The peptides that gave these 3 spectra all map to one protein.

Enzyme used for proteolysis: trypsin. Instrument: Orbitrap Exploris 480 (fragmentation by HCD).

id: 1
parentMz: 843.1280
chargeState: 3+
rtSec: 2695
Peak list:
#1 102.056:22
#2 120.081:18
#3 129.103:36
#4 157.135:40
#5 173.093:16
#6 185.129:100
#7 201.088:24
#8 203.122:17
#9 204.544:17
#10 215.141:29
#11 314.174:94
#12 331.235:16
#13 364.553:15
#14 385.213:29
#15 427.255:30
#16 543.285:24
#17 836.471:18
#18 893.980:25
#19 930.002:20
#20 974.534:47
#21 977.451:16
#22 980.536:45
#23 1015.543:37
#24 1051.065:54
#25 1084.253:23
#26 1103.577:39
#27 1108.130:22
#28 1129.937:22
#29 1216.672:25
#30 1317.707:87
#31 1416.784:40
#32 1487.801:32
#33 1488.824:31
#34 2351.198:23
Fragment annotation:
mz,ion
331.235,y3 +LAK
974.534,y10
1103.577,y11 +E
1216.672,y12 +L
1317.707,y13 +T
1416.784,y14 +V
1487.801,y15 +A
836.471,y17++ +AL
893.980,y18++ +D
1015.543,y21++ +ATA
1051.065,y22++ +A
185.129,b2 +LA
314.174,b3 +E
427.255,b4 +L
129.103,y1-H2O
543.285,y11-H2O++
157.135,a2
173.093,int(AT)
201.088,int(AE)
215.141,int(TL)
385.213,int(AELA)
102.056,Imm-E
Plausible peptides:
1. LAELAATADALAVTLEGDANKASLAK (very high, 99%)

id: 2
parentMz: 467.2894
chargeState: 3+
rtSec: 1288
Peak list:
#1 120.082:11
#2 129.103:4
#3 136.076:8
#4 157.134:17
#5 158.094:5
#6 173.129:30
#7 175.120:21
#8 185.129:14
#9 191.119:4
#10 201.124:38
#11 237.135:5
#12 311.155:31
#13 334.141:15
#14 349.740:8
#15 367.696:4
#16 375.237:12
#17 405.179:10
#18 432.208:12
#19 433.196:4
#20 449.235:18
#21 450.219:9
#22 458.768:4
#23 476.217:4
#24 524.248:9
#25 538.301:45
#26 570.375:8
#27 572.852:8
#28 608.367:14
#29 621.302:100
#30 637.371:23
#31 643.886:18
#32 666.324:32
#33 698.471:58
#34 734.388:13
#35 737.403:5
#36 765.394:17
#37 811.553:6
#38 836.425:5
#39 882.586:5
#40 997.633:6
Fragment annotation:
mz,ion
698.471,y6
349.740,y6++
811.553,y7 +L
882.586,y8 +A
997.633,y9 +D
572.852,y10++ +F
608.367,y11++ +A
643.886,y12++ +A
185.129,b2 +IA
129.103,y1-H2O
157.134,a2
334.141,int(AFD)
405.179,int(AAFD)
120.082,Imm-F
Plausible peptides:
1. IAAFDALPGKLRK (very high, 99%)
Looks chimeric with: HVGLSGDVVYTVR [z=3] - y1 175.120, b2 237.135, y3 375.237, y4 538.301, y5 637.371, b7 666.324, b8 765.394

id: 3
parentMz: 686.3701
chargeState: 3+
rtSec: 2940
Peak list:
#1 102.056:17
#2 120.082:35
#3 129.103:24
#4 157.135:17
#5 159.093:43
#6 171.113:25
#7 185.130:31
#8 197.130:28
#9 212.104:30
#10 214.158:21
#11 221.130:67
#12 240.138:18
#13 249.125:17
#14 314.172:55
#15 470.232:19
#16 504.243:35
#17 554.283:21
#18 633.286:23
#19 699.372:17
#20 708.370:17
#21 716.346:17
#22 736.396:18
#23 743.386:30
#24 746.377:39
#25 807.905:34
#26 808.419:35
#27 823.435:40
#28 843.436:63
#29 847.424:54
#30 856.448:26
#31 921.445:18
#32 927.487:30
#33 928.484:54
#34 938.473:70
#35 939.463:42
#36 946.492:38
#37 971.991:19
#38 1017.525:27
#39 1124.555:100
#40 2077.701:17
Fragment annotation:
mz,ion
504.243,y5
633.286,y6 +E
746.377,y7 +L
847.424,y8 +T
946.492,y9 +V
1017.525,y10 +A
185.130,b2 +LA
314.172,b3 +E
856.448,b9
927.487,b10 +A
129.103,y1-H2O
928.484,y9-H2O
157.135,a2
102.056,Imm-E
Plausible peptides:
1. LAELAATADALAVTLEGDANK (very high, 99%)

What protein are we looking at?
Uncharacterized protein (C3Y92_18260, A0A4P6HQT2, Solidesulfovibrio carbinolicus).

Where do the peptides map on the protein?
IAAFDALPGKLRK (80-92), LAELAATADALAVTLEGDANK (99-119), LAELAATADALAVTLEGDANKASLAK (99-124).

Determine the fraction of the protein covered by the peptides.
39/138 residues (28%).